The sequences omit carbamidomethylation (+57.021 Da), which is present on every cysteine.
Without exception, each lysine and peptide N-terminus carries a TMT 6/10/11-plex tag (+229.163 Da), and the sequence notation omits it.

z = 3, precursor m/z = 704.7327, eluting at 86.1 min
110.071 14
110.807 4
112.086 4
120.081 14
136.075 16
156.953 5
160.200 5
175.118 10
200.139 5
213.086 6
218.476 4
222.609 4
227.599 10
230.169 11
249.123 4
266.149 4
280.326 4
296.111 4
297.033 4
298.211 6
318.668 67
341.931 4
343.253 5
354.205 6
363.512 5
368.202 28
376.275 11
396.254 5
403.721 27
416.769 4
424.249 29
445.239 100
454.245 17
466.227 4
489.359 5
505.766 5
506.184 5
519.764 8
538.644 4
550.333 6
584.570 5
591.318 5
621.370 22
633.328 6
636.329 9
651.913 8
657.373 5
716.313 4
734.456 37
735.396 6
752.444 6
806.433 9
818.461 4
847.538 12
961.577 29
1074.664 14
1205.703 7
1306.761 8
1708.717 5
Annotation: 175.118: y1, 550.333: y4, 621.370: y5, 734.456: y6, 847.538: y7, 961.577: y8, 1074.664: y9, 1205.703: y10, 1306.761: y11, 424.249: b2, 636.329: b4, 318.668: b4 2+, 735.396: b5, 368.202: b5 2+, 806.433: b6, 403.721: b6 2+, 454.245: b7 2+, 519.764: b8 2+, 633.328: b10 2+, 445.239: b7-H2O 2+, 396.254: a2, 213.086: int. PD, 298.211: int. ILA, 110.071: immonium H, 112.086: immonium R-NH3, 136.075: immonium Y, 230.169: tag ion
Ranked matches: {"GHPDVATMLNILALVYR": "near certain"}
Chemical formula: C93[13C]4H159N24[15N]O25S; Error: -0.1 ppm; Explained intensity: 75%; Bond coverage: 12 of 16; Species: Mus musculus; Observed mass: 2111.176 Da; Order taken from the database: G1-H2, P3-D4, L14-Y16

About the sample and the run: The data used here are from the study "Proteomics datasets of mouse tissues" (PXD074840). The sample was taken from Mus musculus. Sample details: strain: C57BL/6N; sex: male and female mixed in TMT set. Proteins were proteolysed with trypsin. These are HCD spectra acquired on Orbitrap Exploris 240.